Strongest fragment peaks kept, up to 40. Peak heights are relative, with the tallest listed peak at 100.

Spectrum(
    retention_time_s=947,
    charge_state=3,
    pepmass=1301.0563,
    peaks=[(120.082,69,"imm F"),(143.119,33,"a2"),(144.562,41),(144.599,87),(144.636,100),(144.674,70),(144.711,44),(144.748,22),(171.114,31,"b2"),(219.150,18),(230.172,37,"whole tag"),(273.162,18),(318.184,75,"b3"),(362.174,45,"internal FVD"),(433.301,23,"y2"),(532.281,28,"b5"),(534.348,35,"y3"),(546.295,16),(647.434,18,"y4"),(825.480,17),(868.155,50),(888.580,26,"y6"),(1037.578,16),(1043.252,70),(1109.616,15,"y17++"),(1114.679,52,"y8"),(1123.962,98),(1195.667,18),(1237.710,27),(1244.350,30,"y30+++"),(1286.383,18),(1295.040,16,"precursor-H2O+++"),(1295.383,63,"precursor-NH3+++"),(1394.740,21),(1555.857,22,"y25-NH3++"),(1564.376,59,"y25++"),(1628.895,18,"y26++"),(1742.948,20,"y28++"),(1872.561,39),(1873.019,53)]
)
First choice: AVFVDLEPTVIDEVRTGTYRQLFHPEQLITGK[TMT6plex]
Probability correct: 90%
Explained intensity: 46% | Bond coverage: 12 of 31 | Observed mass: 3900.147 Da

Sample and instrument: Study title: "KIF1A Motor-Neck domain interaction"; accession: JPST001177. The sample is from Sus scrofa. Proteolysis was carried out with trypsin. The fragmentation method was HCD, and the measurements were made on LTQ Orbitrap Velos.